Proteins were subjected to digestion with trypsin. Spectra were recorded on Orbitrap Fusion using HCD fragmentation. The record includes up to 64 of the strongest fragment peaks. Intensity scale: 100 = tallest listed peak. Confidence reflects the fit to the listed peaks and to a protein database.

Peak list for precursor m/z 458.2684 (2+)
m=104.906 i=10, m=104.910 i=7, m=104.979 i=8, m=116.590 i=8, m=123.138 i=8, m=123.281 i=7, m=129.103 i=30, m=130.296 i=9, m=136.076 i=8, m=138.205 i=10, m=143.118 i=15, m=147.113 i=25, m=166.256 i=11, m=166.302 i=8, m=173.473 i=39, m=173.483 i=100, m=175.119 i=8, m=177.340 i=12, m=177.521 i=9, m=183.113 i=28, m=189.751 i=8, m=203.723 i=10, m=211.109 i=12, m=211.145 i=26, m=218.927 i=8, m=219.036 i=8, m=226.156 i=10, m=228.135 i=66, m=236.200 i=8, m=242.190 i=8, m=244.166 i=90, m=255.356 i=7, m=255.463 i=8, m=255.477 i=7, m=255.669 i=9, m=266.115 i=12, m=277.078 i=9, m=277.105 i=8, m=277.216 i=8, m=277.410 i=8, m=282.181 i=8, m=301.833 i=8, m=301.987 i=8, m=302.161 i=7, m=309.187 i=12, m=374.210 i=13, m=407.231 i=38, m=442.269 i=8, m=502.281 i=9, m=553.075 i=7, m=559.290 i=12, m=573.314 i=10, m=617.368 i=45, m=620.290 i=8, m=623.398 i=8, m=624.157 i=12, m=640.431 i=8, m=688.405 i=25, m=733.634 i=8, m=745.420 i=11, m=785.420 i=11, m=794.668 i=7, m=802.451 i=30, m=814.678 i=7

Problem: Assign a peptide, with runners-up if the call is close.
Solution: LNAPLYPK, 0.99

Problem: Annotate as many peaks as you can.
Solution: y2 at 244.17, b2 at 228.14, y5 at 617.37, y3 at 407.23, y7 at 802.45, y1-H2O at 129.10, y6 at 688.41, y1 at 147.11, internal PLY at 374.21, y5 2+ at 309.19, b2-NH3 at 211.11, y7-NH3 at 785.42, y2-H2O at 226.16, internal APL at 282.18, imm(Y) at 136.08